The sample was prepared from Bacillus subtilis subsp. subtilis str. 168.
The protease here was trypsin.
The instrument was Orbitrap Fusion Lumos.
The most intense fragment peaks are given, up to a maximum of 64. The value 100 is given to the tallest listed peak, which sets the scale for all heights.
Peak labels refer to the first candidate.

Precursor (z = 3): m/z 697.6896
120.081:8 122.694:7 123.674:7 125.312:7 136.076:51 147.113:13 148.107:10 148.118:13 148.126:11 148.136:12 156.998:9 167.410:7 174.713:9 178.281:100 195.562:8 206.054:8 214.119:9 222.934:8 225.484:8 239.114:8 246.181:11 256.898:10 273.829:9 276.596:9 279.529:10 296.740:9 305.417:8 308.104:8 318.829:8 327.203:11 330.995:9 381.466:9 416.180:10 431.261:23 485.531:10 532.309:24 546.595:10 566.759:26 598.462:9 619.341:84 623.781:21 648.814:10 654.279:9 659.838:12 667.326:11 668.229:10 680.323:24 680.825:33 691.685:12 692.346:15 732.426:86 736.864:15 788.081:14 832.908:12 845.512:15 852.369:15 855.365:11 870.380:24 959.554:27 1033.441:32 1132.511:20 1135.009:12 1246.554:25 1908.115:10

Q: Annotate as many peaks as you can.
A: 120.081: immonium F, 136.076: immonium Y, 147.113: y_1, 214.119: int VN, 239.114: b_2, 246.181: y_2, 327.203: int VNL, 431.261: y_4, 532.309: y_5, 566.759: b_9++, 619.341: y_6, 623.781: b_10++, 680.323: b_11++, 680.825: b_11++ isotope, 691.685: parent-H2O+++, 732.426: y_7, 736.864: b_12++, 845.512: y_8, 852.369: b_7-H2O, 870.380: b_7, 959.554: y_9, 1033.441: b_8, 1132.511: b_9, 1246.554: b_10

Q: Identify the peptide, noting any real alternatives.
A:
1. THAFYSYYVNLISTGQVK (confident, 99%)